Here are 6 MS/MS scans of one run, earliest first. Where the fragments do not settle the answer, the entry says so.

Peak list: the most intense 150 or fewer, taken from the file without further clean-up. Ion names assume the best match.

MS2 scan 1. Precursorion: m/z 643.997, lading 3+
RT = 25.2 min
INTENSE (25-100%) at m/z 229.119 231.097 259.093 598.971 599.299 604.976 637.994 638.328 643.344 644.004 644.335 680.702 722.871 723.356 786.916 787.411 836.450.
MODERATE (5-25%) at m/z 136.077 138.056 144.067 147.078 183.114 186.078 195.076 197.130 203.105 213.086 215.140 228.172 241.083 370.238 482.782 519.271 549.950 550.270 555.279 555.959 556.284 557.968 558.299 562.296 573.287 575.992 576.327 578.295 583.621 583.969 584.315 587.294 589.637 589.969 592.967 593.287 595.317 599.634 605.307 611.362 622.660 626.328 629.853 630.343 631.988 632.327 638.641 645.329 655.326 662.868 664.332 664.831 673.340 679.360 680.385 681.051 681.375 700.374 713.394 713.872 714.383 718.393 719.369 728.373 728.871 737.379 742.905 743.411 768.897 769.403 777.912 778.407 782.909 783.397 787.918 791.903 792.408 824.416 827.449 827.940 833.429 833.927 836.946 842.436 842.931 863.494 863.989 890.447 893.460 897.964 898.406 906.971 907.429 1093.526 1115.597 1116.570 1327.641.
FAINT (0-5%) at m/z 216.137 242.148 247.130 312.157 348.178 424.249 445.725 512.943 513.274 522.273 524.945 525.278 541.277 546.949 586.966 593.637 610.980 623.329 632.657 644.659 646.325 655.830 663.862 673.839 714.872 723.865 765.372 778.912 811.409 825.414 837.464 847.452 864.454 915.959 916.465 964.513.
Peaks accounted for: {"247.130": "y2", "348.178": "y3", "482.782": "y8 2+", "679.360": "y11 2+", "722.871": "y12 2+", "786.916": "y13 2+", "524.945": "y13 3+", "836.450": "y14 2+", "557.968": "y14 3+", "259.093": "b2", "573.287": "b5", "791.903": "b13 2+", "842.436": "b14 2+", "906.971": "b15 2+", "229.119": "y2-H2O", "713.872": "y12-H2O 2+", "777.912": "y13-H2O 2+", "827.449": "y14-H2O 2+", "827.940": "y14-NH3 2+", "241.083": "b2-H2O", "555.279": "b5-H2O", "782.909": "b13-H2O 2+", "783.397": "b13-NH3 2+", "833.429": "b14-H2O 2+", "897.964": "b15-H2O 2+", "231.097": "a2", "637.994": "precursor-H2O 3+", "525.278": "y13 3+ isotope", "558.299": "y14 3+ isotope", "638.328": "precursor-H2O 3+ isotope", "787.411": "y13 2+ isotope", "787.918": "y13 2+ 2nd isotope", "792.408": "b13 2+ isotope", "833.927": "b14-H2O 2+ isotope", "836.946": "y14 2+ isotope", "842.931": "b14 2+ isotope"}
Candidate peptides:
1. EEVKSFMDRKKGFTEV: fairly confident, 90%
Modified residues: none
Calculated monoisotopic mass: 1928.9666 Da
Protein: Caldesmon (CALD1, Q05682)

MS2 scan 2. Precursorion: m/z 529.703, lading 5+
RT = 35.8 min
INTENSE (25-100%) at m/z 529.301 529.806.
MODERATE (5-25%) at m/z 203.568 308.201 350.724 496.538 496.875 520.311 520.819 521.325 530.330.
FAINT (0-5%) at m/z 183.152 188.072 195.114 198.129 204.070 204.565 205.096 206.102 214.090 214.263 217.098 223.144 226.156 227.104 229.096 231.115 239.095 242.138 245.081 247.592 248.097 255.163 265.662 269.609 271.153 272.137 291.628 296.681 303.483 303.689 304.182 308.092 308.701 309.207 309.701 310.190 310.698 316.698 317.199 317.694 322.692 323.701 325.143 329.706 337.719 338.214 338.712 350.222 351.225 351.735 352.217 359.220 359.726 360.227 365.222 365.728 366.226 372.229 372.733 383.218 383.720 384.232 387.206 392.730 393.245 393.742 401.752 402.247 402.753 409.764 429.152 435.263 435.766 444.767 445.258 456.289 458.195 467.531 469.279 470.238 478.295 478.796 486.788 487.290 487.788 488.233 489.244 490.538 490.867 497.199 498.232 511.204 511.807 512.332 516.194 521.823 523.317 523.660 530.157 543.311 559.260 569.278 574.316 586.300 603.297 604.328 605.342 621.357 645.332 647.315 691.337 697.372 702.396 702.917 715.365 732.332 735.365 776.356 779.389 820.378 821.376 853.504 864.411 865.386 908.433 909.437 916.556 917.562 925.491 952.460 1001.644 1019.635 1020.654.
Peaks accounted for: {"488.233": "y4", "715.365": "y6", "925.491": "y8", "604.328": "y11 2+", "702.396": "y13 2+", "272.137": "b2", "498.232": "b4", "569.278": "b5", "697.372": "b6", "621.357": "b11 2+", "245.081": "y2-H2O", "470.238": "a4"}
Candidate peptides:
1. RDPEAKVGFLKPVGPKPINLPKED: fairly confident, 90%
Modified residues: none
Calculated monoisotopic mass: 2643.4748 Da
Protein: FYN-binding protein 1 (FYB1, O15117)

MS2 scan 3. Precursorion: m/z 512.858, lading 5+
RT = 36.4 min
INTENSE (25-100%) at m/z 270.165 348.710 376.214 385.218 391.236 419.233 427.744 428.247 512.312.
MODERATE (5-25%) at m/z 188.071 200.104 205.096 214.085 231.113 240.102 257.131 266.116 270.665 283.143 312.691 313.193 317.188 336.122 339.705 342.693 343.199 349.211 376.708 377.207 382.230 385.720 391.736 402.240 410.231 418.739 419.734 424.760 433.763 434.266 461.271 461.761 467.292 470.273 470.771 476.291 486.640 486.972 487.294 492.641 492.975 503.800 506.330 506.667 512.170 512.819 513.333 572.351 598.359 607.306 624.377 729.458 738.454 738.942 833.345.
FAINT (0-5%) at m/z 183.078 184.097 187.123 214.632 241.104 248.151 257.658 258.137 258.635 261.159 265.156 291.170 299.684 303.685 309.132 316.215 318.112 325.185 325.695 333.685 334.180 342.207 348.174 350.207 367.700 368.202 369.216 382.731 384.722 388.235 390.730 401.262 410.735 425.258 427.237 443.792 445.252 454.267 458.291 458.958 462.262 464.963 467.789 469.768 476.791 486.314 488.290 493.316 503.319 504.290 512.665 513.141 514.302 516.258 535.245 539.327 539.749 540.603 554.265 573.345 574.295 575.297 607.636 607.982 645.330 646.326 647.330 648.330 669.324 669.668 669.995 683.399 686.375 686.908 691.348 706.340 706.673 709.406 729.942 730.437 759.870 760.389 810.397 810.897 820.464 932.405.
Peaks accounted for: {"385.218": "y3", "516.258": "y4", "258.635": "y4 2+", "833.345": "y7", "932.405": "y8", "535.245": "y9 2+", "691.348": "y12 2+", "759.870": "y13 2+", "810.397": "y14 2+", "540.603": "y14 3+", "607.306": "y16 3+", "669.324": "y18 3+", "200.104": "b2", "427.237": "b4", "183.078": "b2-NH3", "607.636": "y16 3+ isotope", "810.897": "y14 2+ isotope"}
Candidate peptides:
1. AQINQGESITHALKHVSDDMKTH: fairly confident, 90%
Modified residues: none
Calculated monoisotopic mass: 2559.2500 Da
Protein: Adenylyl cyclase-associated protein 1 (CAP1, Q01518)

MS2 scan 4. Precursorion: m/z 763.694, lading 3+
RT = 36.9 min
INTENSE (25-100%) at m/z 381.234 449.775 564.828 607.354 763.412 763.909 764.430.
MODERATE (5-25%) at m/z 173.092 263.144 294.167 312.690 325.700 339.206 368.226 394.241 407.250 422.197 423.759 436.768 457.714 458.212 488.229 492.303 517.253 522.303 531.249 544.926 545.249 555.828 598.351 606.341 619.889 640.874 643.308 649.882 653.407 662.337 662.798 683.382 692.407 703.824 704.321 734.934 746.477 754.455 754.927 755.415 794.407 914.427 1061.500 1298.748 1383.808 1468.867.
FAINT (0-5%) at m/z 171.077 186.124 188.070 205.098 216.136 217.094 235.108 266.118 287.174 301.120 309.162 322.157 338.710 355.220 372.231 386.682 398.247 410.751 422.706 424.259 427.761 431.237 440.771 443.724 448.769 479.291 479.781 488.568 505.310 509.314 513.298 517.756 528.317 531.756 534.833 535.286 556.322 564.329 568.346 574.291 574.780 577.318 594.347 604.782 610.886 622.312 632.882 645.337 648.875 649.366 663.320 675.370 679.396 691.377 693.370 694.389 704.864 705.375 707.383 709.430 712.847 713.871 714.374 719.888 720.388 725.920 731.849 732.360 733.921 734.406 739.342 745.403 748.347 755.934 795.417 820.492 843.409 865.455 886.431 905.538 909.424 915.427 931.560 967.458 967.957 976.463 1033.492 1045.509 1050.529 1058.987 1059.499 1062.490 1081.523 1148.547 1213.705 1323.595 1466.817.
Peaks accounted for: {"173.092": "y2", "707.383": "y7", "794.407": "y8", "865.455": "y9", "1081.523": "y11", "294.167": "b2", "643.308": "b5", "322.157": "b5 2+", "386.682": "b6 2+", "422.197": "b7 2+", "914.427": "b8", "457.714": "b8 2+", "1061.500": "b9", "531.249": "b9 2+", "604.782": "b10 2+", "1323.595": "b11", "748.347": "b13 2+", "1058.987": "b19 2+", "703.824": "b12-H2O 2+", "739.342": "b13-H2O 2+", "976.463": "b18-H2O 2+", "886.431": "a8", "1033.492": "a9", "458.212": "b8 2+ isotope", "704.321": "b12-H2O 2+ isotope", "795.417": "y8 isotope", "915.427": "b8 isotope"}
Candidate peptides:
1. HRHPDEAAFFDTASTGKTFPG: confident, 99%
Modified residues: none
Calculated monoisotopic mass: 2288.0610 Da
Protein: Fibrinogen alpha chain (FGA, P02671)

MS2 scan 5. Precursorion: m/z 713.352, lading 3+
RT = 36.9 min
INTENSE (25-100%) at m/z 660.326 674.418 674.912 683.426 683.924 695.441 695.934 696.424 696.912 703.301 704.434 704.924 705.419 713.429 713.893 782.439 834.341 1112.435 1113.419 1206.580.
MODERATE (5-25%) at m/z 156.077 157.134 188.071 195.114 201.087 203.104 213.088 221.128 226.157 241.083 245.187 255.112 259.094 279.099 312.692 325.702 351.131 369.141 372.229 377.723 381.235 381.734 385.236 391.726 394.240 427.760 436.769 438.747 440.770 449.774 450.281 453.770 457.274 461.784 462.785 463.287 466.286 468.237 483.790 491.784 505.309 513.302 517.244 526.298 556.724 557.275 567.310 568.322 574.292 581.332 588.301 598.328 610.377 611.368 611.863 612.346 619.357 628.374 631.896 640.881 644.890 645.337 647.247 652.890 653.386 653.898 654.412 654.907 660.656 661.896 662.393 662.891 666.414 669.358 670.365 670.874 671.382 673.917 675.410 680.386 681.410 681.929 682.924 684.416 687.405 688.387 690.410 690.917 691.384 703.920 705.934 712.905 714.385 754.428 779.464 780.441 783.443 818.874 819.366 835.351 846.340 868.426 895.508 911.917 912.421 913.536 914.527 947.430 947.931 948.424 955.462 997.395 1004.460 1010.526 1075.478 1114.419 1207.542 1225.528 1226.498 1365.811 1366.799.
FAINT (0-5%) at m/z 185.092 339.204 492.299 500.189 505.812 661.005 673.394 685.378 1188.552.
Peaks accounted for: {"245.187": "y2", "688.387": "y6", "913.536": "y8", "457.274": "y8 2+", "517.244": "b5", "703.301": "b7", "834.341": "b8", "997.395": "b9", "1112.435": "b10", "556.724": "b10 2+", "1225.528": "b11", "911.917": "b16 2+", "947.430": "b17 2+", "895.508": "y8-H2O", "505.309": "y9-NH3 2+", "505.812": "y9-NH3 2+ isotope", "835.351": "b8 isotope", "912.421": "b16 2+ isotope", "947.931": "b17 2+ isotope"}
Candidate peptides:
1. STRGDADMYDLPKKEDALL: fairly confident, 90%
Modified residues: none
Calculated monoisotopic mass: 2137.0361 Da
Protein: Emerin (EMD, P50402)

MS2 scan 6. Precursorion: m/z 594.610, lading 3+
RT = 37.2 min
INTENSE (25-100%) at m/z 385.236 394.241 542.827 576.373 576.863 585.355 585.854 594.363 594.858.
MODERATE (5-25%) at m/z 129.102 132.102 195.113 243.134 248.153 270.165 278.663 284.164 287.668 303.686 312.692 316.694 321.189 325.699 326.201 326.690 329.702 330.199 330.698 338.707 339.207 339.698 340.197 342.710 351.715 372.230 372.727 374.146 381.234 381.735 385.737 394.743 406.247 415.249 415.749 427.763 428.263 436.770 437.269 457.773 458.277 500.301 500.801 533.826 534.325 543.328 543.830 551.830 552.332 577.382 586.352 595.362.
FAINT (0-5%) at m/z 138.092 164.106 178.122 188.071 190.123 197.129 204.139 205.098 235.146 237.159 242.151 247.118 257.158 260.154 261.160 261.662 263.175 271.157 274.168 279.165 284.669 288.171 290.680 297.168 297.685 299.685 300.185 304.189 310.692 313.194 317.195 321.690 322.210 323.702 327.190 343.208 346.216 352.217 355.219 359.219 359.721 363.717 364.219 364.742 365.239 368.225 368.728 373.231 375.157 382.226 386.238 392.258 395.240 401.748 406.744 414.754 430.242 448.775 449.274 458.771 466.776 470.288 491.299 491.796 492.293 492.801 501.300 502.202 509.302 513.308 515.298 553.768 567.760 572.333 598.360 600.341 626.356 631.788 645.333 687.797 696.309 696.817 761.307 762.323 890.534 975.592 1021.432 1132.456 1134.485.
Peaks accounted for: {"132.102": "y1", "1021.432": "b8", "567.760": "b9 2+", "631.788": "b10 2+", "696.309": "b11 2+", "242.151": "y2-H2O", "243.134": "y2-NH3", "687.797": "b11-NH3 2+", "696.817": "b11 2+ isotope"}
Candidate peptides:
1. MKDEEKMEIQEMQL: leaning, 65%
2. MKDEEKMELQEMQL: doubtful, 20%

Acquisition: The sample is from Homo sapiens. Healthy donors gave serum before a meal and 3, 5, 7 and 9 h after a meal to follow how microbiota-derived (non-human) peptides in the bloodstream change over time after food intake. Serum peptidomes were searched against a combined human and human-microbiota protein database. Experimental condition: material: blood serum; clinical group: healthy; extract: endogenous peptides (below 10 kDa ultrafiltrate, C18 desalted). The peptides went into the measurement without being digested by a protease. Acquisition was done on Q Exactive HF.